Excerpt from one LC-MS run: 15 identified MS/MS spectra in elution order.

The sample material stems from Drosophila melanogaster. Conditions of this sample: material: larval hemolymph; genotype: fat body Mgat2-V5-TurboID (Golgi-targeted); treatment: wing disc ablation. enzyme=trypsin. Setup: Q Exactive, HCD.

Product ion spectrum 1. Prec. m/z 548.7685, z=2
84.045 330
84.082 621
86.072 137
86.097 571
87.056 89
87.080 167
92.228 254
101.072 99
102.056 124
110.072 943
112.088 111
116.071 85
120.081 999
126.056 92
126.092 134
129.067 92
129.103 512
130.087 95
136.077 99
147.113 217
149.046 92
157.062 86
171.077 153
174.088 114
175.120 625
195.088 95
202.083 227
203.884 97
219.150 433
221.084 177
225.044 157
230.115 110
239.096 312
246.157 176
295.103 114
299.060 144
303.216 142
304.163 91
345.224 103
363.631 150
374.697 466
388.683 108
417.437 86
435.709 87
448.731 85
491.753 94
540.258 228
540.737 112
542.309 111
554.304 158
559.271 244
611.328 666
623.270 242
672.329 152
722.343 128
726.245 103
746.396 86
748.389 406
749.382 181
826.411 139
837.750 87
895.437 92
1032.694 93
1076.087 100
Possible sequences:
1) NSFHGLHER: 99%
Mods: none
Chemical formula: C47H69N17O14
Calculated monoisotopic mass: 1095.5210 Da
Protein match: LD34147p (Dmel\CG5080, Q7K3E2)
Position in protein: 514-522
Precursor neutral mass: 1095.522 Da
Annotation: 84.045 Imm-E-H2O, 86.097 Imm-L/I, 87.056 a(1), 102.056 Imm-E, 110.072 Imm-H, 112.088 Imm-R-NH3, 120.081 Imm-F, 174.088 a(2), 175.120 y(1), 195.088 HG internal, 202.083 b(2), 304.163 y(2), 374.697 y(6)++, 388.683 b(7)-NH3++, 491.753 y(8)++, 540.258 precursor-NH3++, 554.304 y(4), 611.328 y(5), 748.389 y(6)

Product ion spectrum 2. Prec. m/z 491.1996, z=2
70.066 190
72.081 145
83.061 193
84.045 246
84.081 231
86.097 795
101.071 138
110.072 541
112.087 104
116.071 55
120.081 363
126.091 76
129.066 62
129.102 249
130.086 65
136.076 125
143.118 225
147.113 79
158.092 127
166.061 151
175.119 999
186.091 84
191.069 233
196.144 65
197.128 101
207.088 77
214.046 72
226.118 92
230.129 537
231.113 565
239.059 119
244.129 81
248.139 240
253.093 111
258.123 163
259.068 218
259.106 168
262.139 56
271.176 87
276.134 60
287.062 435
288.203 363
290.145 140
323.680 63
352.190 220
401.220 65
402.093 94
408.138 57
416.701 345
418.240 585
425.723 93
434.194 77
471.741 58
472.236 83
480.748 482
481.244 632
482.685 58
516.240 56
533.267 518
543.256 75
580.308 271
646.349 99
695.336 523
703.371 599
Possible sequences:
1) C[+45.9877]HDYELR: 90%
Protein match: Hemolectin (Hml, Q9U5D0)
Position in protein: 1828-1834
Precursor neutral mass: 980.385 Da
Annotation: 84.045 Imm-E-H2O, 86.097 Imm-L/I, 110.072 Imm-H, 112.087 Imm-R-NH3, 136.076 Imm-Y, 158.092 y(1)-NH3, 175.119 y(1), 259.068 a(2), 271.176 y(2)-NH3, 287.062 b(2), 288.203 y(2), 402.093 b(3), 408.138 DYE internal, 416.701 y(6)++, 482.685 precursor-NH3++, 580.308 y(4), 695.336 y(5)
Probably co-isolated: QFGLDKDR, 2+, precursor 489.75. Ions: 276.134 b(2), 290.145 y(2), 418.240 y(3), 533.267 y(4), 646.349 y(5), 703.371 y(6)

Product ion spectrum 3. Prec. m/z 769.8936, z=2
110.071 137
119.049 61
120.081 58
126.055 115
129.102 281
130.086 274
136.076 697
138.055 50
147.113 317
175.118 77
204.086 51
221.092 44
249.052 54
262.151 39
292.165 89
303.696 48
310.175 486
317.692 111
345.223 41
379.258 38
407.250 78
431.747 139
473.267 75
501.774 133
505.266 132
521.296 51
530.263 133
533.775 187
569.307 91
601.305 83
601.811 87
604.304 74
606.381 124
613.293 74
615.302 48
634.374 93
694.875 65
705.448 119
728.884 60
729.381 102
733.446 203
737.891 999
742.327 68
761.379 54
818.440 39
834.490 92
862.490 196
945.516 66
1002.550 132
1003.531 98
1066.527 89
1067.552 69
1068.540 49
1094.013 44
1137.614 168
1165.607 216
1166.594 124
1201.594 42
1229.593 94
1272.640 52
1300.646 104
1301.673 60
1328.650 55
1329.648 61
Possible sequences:
1) RIHNIVEM[+15.9949]GYYK: 99%
Mods: oxidation on M8
Chemical formula: C69H107N19O19S
Calculated monoisotopic mass: 1537.7711 Da
Protein match: Larval serum protein 1 beta chain (Lsp1beta, P11996)
Position in protein: 402-413
Precursor neutral mass: 1537.773 Da
Annotation: 110.071 Imm-H, 129.102 y(1)-H2O, 130.086 y(1)-NH3, 136.076 Imm-Y, 147.113 y(1), 221.092 GY internal, 292.165 y(2)-H2O, 310.175 y(2), 379.258 a(3), 407.250 b(3), 431.747 b(7)++, 505.266 b(8)++, 521.296 b(4), 530.263 y(4), 533.775 b(9)++, 606.381 a(5), 613.293 y(5)-CH4SO, 615.302 b(10)++, 634.374 b(5), 705.448 a(6), 733.446 b(6), 737.891 precursor-CH4SO++, 761.379 precursor-NH3++, 834.490 a(7), 862.490 b(7), 1002.550 b(9)-CH4SO, 1066.527 b(9), 1068.540 y(9)-CH4SO, 1165.607 b(10)-CH4SO, 1229.593 b(10)

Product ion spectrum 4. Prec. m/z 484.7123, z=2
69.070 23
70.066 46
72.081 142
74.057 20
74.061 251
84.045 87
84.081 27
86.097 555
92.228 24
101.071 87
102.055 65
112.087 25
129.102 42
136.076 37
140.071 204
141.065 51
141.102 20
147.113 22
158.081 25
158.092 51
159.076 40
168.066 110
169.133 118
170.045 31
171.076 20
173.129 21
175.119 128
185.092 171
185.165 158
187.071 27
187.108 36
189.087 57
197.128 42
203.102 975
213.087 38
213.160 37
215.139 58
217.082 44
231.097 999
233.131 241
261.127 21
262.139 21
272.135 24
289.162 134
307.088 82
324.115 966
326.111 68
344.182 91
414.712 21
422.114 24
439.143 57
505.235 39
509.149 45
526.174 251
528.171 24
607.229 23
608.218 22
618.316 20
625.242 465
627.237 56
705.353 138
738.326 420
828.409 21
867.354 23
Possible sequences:
1) TEIVSDC[+45.9877]R: 90%
Precursor neutral mass: 967.410 Da
Annotation: 72.081 Imm-V, 74.061 a(1), 84.045 Imm-E-H2O, 86.097 Imm-L/I, 102.055 Imm-E, 112.087 Imm-R-NH3, 158.092 y(1)-NH3, 175.119 y(1), 185.165 IV-CO internal, 187.108 VS internal, 203.102 a(2), 213.087 b(2)-H2O, 213.160 IV internal, 231.097 b(2), 307.088 y(2)-NH3, 324.115 y(2), 344.182 b(3), 422.114 y(3)-NH3, 439.143 y(3), 509.149 y(4)-NH3, 526.174 y(4), 607.229 y(5)-H2O, 608.218 y(5)-NH3, 625.242 y(5), 738.326 y(6)

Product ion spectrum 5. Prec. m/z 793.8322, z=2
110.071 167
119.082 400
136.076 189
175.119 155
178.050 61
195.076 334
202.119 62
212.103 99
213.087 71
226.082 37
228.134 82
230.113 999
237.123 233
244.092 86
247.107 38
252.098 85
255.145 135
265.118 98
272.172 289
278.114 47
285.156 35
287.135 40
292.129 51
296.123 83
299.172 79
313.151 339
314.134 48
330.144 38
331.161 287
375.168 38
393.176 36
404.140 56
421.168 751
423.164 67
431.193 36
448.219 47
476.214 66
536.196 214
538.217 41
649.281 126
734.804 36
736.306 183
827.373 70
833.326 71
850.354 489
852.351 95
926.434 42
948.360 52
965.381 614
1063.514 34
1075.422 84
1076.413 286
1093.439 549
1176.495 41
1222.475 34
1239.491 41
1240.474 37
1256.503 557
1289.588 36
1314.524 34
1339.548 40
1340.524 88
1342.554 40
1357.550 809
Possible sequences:
1) TQTYQDNSLDC[+45.9877]PR: 90%
Protein match: Tequila, isoform G (teq, Q9VSU2)
Position in protein: 1384-1396
Precursor neutral mass: 1585.650 Da
Annotation: 136.076 Imm-Y, 175.119 y(1), 202.119 a(2), 212.103 b(2)-H2O, 213.087 b(2)-NH3, 230.113 b(2), 237.123 TY-CO internal, 244.092 QD internal, 247.107 TY-H2O internal, 255.145 y(2)-NH3, 265.118 TY internal, 272.172 y(2), 292.129 YQ internal, 313.151 b(3)-H2O, 314.134 b(3)-NH3, 331.161 b(3), 375.168 QTY-H2O internal, 393.176 QTY internal, 404.140 y(3)-NH3, 421.168 y(3), 476.214 b(4)-H2O, 536.196 y(4), 538.217 y(9)-H2O++, 649.281 y(5), 736.306 y(6), 833.326 y(7)-NH3, 850.354 y(7), 948.360 y(8)-NH3, 965.381 y(8), 1075.422 y(9)-H2O, 1076.413 y(9)-NH3, 1093.439 y(9), 1256.503 y(10), 1339.548 y(11)-H2O, 1340.524 y(11)-NH3, 1357.550 y(11)

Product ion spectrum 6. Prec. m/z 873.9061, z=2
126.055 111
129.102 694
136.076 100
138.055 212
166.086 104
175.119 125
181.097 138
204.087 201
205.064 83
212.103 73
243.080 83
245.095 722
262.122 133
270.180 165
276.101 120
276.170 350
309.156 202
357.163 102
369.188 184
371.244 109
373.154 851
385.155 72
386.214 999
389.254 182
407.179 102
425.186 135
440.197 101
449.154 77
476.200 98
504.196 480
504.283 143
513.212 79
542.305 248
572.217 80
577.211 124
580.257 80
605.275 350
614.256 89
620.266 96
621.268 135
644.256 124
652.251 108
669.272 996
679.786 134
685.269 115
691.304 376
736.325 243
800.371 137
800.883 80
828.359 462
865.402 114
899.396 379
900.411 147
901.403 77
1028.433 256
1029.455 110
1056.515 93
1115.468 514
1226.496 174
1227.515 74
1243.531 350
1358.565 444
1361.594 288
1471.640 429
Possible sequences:
1) FKLDQSEAHC[+45.9877]GVPNR: 90%
Protein match: Larval serum protein 2 (Lsp2, Q24388)
Position in protein: 598-612
Precursor neutral mass: 1745.798 Da
Annotation: 175.119 y(1), 212.103 PN internal, 276.170 b(2), 369.188 y(3)-NH3, 371.244 b(3)-H2O, 386.214 y(3), 389.254 b(3), 504.283 b(4), 542.305 y(5), 679.786 y(12)++, 691.304 y(6), 736.325 y(13)++, 800.371 y(14)++, 828.359 y(7), 899.396 y(8), 1028.433 y(9), 1056.515 b(9), 1115.468 y(10), 1226.496 y(11)-NH3, 1243.531 y(11), 1358.565 y(12), 1361.594 b(12), 1471.640 y(13)

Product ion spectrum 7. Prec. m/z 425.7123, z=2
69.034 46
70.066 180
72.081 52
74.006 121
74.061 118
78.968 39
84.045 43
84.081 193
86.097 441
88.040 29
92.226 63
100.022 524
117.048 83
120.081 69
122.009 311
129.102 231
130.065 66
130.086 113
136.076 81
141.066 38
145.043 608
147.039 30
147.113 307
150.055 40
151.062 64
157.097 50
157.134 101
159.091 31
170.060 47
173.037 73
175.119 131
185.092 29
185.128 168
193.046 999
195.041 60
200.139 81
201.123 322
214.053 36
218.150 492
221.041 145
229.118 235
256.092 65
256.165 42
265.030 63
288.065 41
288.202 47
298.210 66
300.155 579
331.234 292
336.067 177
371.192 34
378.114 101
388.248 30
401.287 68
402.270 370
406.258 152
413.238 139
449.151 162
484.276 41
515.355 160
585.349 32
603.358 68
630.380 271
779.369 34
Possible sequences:
1) AC[+45.9877]DIALAK: 90%
Protein match: Apolipophorins (apolpp, Q9V496)
Position in protein: 2993-3000
Precursor neutral mass: 849.410 Da
Annotation: 84.081 Imm-K-NH3, 86.097 Imm-L/I, 88.040 Imm-D, 129.102 y(1)-H2O, 130.086 y(1)-NH3, 147.113 y(1), 157.134 IA-CO internal, 185.128 IA internal, 193.046 a(2), 200.139 y(2)-H2O, 201.123 y(2)-NH3, 218.150 y(2), 221.041 b(2), 229.118 DI internal, 256.165 ALA internal, 265.030 C[+45.9877]D internal, 298.210 IAL internal, 300.155 DIA internal, 331.234 y(3), 336.067 b(3), 378.114 C[+45.9877]DI internal, 402.270 y(4), 413.238 DIAL internal, 449.151 b(4), 515.355 y(5), 630.380 y(6)

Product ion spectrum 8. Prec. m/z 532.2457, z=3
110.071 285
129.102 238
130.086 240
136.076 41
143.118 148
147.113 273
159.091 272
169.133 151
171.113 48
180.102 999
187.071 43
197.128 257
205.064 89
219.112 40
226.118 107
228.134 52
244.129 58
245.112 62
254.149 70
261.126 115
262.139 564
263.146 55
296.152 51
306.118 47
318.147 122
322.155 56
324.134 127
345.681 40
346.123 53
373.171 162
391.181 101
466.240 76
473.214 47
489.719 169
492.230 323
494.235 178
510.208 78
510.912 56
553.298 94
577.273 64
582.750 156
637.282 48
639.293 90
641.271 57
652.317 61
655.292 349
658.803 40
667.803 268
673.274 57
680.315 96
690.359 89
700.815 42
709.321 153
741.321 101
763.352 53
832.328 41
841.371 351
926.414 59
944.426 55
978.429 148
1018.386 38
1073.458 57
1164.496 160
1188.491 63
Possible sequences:
1) LM[+15.9949]GLGEHWYTEDK: 99%
Mods: oxidation on M2
Chemical formula: C71H103N17O23S
Calculated monoisotopic mass: 1593.7133 Da
Protein match: Larval serum protein 1 beta chain (Lsp1beta, P11996)
Position in protein: 230-242
Precursor neutral mass: 1593.715 Da
Annotation: 110.071 Imm-H, 129.102 y(1)-H2O, 130.086 y(1)-NH3, 136.076 Imm-Y, 143.118 GL-CO internal, 147.113 y(1), 159.091 Imm-W, 171.113 GL internal, 187.071 GE internal, 197.128 b(2)-CH4SO, 205.064 M[+15.9949]G internal, 228.134 GLG internal, 244.129 y(2)-H2O, 245.112 y(2)-NH3, 254.149 b(3)-CH4SO, 261.126 b(2), 262.139 y(2), 318.147 b(3), 346.123 TED internal, 373.171 y(3)-H2O, 391.181 y(3), 489.719 y(7)++, 492.230 y(4), 510.208 GEHW internal, 510.912 precursor-CH4SO+++, 553.298 b(6)-CH4SO, 582.750 y(9)++, 637.282 y(5)-H2O, 639.293 y(10)++, 655.292 y(5), 658.803 y(11)-H2O++, 667.803 y(11)++, 690.359 b(7)-CH4SO, 709.321 y(12)-CH4SO++, 741.321 y(12)++, 841.371 y(6), 978.429 y(7), 1164.496 y(9)

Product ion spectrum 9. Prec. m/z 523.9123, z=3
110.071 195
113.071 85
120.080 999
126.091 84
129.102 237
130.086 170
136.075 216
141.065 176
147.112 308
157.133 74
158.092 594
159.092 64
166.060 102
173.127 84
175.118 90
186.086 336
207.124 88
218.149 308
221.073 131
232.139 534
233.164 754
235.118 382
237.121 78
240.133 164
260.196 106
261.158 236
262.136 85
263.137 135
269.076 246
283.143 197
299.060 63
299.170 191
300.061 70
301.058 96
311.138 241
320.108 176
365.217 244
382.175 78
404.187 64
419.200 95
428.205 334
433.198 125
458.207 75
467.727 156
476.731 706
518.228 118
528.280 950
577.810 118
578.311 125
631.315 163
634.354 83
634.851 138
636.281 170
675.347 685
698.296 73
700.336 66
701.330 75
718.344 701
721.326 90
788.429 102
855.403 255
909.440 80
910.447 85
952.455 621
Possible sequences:
1) NAIC[+45.9877]GLPHSLNGDGR: 90%
Protein match: RH15675p (Dmel\CG16713, Q9VQT7)
Position in protein: 22-36
Precursor neutral mass: 1568.715 Da
Annotation: 110.071 Imm-H, 158.092 a(2), 175.118 y(1), 186.086 b(2), 232.139 y(2), 299.170 b(3), 320.108 IC[+45.9877]G internal, 404.187 y(4), 419.200 y(8)-H2O++, 428.205 y(8)++, 467.727 y(9)-H2O++, 476.731 y(9)++, 518.228 y(5), 631.315 y(6), 636.281 y(12)++, 698.296 b(7)-NH3, 700.336 y(7)-H2O, 718.344 y(7), 855.403 y(8), 952.455 y(9)

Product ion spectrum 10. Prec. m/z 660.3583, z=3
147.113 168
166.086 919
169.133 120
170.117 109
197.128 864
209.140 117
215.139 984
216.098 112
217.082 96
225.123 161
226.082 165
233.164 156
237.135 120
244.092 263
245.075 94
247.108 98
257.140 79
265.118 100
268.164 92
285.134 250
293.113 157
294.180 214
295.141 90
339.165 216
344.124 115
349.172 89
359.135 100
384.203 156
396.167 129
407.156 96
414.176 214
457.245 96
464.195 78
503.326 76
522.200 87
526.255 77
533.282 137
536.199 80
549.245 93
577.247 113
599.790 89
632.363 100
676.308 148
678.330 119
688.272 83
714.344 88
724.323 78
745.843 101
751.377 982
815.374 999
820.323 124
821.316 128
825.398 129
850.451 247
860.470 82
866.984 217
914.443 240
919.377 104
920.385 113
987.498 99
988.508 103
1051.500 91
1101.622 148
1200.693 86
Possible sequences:
1) VM[+15.9949]PVAQHVQIDLESVGLK: 90%
Mods: oxidation on M2
Chemical formula: C87H147N23O27S
Calculated monoisotopic mass: 1978.0557 Da
Protein match: Hemolectin (Hml, Q9U5D0)
Position in protein: 577-594
Precursor neutral mass: 1978.053 Da
Annotation: 147.113 y(1), 247.108 b(2), 503.326 y(5), 632.363 y(6), 860.470 y(8), 866.984 y(16)++, 988.508 b(9)-H2O, 1101.622 y(10), 1200.693 y(11)
Probably co-isolated: EINEYEFHVPNM[+15.9949]YFK, 3+, precursor 659.30. Ions: 294.180 y(2), 457.245 y(3), 815.374 y(6), 914.443 y(7), 1051.500 y(8)

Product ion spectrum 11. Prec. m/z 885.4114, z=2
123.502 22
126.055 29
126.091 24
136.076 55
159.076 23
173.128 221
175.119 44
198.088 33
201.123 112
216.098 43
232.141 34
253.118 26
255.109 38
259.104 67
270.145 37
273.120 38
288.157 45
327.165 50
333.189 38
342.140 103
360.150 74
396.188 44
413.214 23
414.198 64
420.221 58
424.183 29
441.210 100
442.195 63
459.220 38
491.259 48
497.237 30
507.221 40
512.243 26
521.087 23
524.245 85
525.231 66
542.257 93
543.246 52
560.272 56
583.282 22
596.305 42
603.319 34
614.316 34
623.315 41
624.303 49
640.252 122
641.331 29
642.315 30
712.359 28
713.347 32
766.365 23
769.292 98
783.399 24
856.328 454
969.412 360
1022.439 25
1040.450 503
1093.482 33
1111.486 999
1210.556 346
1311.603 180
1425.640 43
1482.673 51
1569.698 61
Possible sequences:
1) SLSGNTVAALSEC[+45.9877]ASTGR: 90%
Precursor neutral mass: 1768.808 Da
Annotation: 159.076 AS internal, 173.128 a(2), 175.119 y(1), 198.088 NT-H2O internal, 201.123 b(2), 216.098 NT internal, 232.141 y(2), 255.109 GNT-H2O internal, 259.104 SGN internal, 270.145 b(3)-H2O, 273.120 GNT internal, 288.157 b(3), 327.165 b(4)-H2O, 333.189 y(3), 360.150 SGNT internal, 420.221 y(4), 441.210 b(5)-H2O, 442.195 b(5)-NH3, 459.220 b(5), 491.259 y(5), 542.257 b(6)-H2O, 543.246 b(6)-NH3, 560.272 b(6), 640.252 y(6), 641.331 b(7)-H2O, 642.315 b(7)-NH3, 712.359 b(8)-H2O, 713.347 b(8)-NH3, 769.292 y(7), 783.399 b(9)-H2O, 856.328 y(8), 969.412 y(9), 1022.439 y(10)-H2O, 1040.450 y(10), 1093.482 y(11)-H2O, 1111.486 y(11), 1210.556 y(12), 1311.603 y(13), 1425.640 y(14), 1482.673 y(15), 1569.698 y(16)

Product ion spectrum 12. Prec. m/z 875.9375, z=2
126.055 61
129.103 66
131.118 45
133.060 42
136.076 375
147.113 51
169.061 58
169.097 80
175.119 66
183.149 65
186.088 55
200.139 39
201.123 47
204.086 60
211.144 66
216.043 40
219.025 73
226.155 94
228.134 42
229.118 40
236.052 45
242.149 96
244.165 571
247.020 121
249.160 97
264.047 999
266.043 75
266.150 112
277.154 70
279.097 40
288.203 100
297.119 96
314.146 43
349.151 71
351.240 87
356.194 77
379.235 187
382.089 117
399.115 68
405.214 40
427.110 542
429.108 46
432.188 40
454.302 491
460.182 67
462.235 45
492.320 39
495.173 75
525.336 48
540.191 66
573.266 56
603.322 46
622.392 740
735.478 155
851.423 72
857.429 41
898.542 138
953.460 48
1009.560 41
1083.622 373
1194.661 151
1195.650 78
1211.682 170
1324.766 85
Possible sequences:
1) C[+45.9877]NYLQGQYLPAPLPK: 90%
Protein match: Hemolectin (Hml, Q9U5D0)
Position in protein: 377-391
Precursor neutral mass: 1749.860 Da
Annotation: 129.103 y(1)-H2O, 136.076 Imm-Y, 147.113 y(1), 169.097 PA internal, 183.149 LP-CO internal, 186.088 QG internal, 211.144 LP internal, 226.155 y(2)-H2O, 236.052 a(2), 242.149 LQ internal, 244.165 y(2), 247.020 b(2)-NH3, 249.160 YL-CO internal, 264.047 b(2), 266.150 PAP internal, 277.154 YL internal, 314.146 QGQ internal, 349.151 GQY internal, 379.235 LPAP internal, 399.115 a(3), 405.214 YLQ internal, 427.110 b(3), 454.302 y(4), 462.235 YLQG internal, 525.336 y(5), 540.191 b(4), 622.392 y(6), 735.478 y(7), 898.542 y(8), 1009.560 y(9)-NH3, 1083.622 y(10), 1194.661 y(11)-NH3, 1211.682 y(11), 1324.766 y(12)

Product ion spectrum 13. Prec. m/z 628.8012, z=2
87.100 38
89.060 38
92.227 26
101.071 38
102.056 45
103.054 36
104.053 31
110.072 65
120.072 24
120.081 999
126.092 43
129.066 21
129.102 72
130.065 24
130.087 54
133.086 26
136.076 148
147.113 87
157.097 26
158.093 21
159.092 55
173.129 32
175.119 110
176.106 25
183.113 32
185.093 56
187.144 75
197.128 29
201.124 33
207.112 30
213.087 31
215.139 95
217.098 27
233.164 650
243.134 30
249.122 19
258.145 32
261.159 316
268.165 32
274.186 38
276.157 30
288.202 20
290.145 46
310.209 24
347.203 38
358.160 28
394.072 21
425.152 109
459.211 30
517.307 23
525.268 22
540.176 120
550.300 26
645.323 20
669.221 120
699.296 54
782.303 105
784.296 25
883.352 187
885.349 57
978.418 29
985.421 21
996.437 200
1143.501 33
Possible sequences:
1) LFLTLEDC[+45.9877]EK: 90%
Protein match: GEO05129p1 (BcDNA:HL03084, Q8SZI8)
Position in protein: 72-81
Precursor neutral mass: 1255.588 Da
Annotation: 102.056 Imm-E, 120.081 Imm-F, 129.102 y(1)-H2O, 130.087 y(1)-NH3, 147.113 y(1), 187.144 LT-CO internal, 197.128 LT-H2O internal, 215.139 LT internal, 233.164 a(2), 243.134 LE internal, 258.145 y(2)-H2O, 261.159 b(2), 276.157 y(2), 358.160 LED internal, 394.072 EDC[+45.9877] internal, 425.152 y(3), 459.211 TLED internal, 540.176 y(4), 669.221 y(5), 782.303 y(6), 883.352 y(7), 978.418 y(8)-H2O, 996.437 y(8), 1143.501 y(9)

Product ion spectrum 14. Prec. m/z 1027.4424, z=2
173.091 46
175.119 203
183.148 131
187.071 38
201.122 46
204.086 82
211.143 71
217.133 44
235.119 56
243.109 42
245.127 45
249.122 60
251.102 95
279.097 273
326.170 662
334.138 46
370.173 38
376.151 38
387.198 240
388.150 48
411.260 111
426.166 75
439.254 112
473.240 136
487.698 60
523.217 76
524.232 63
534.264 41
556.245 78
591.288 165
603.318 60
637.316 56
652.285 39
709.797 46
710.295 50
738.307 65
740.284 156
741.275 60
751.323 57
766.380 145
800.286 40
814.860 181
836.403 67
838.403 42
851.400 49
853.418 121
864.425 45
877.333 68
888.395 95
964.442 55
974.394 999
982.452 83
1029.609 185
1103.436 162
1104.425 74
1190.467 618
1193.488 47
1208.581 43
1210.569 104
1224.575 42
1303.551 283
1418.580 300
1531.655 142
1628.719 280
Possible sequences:
1) YDFPLDISEPHC[+45.9877]GFPDR: 90%
Protein match: Larval serum protein 1 beta chain (Lsp1beta, P11996)
Position in protein: 659-675
Precursor neutral mass: 2052.870 Da
Annotation: 175.119 y(1), 183.148 PL-CO internal, 201.122 IS internal, 211.143 PL internal, 217.133 FP-CO internal, 235.119 PH internal, 245.127 FP internal, 251.102 a(2), 279.097 b(2), 326.170 PLD internal, 370.173 y(3)-NH3, 387.198 y(3), 426.166 b(3), 439.254 PLDI internal, 473.240 DFPL internal, 487.698 y(8)++, 523.217 b(4), 534.264 y(4), 591.288 y(5), 652.285 y(11)++, 709.797 y(12)++, 710.295 y(12)++ iso1, 740.284 y(6), 751.323 b(6), 814.860 y(14)++, 877.333 y(7), 888.395 y(15)++, 974.394 y(8), 1103.436 y(9), 1190.467 y(10), 1303.551 y(11), 1418.580 y(12), 1531.655 y(13), 1628.719 y(14)

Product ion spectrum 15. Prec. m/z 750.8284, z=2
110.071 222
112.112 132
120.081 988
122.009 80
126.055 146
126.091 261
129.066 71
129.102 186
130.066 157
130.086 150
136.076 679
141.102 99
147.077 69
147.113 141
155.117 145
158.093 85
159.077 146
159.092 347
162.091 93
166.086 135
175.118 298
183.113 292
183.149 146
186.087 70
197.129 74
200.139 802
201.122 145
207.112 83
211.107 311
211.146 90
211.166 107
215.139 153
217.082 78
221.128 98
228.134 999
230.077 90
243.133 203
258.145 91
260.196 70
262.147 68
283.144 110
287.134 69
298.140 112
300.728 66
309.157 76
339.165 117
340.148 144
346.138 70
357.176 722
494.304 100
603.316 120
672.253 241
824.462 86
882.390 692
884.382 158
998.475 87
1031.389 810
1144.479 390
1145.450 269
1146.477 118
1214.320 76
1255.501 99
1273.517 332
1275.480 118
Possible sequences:
1) NLEIC[+45.9877]PISC[+45.9877]GFGR: 90%
Protein match: Hemolectin (Hml, Q9U5D0)
Position in protein: 750-762
Precursor neutral mass: 1499.642 Da
Annotation: 120.081 Imm-F, 158.093 y(1)-NH3, 175.118 y(1), 183.113 IS-H2O internal, 183.149 PI-CO internal, 200.139 a(2), 201.122 IS internal, 211.107 b(2)-NH3, 211.146 PI internal, 215.139 LE-CO internal, 228.134 b(2), 243.133 LE internal, 339.165 b(3)-H2O, 340.148 b(3)-NH3, 357.176 b(3), 672.253 y(6), 882.390 y(8), 1031.389 y(9), 1144.479 y(10), 1255.501 y(11)-H2O, 1273.517 y(11)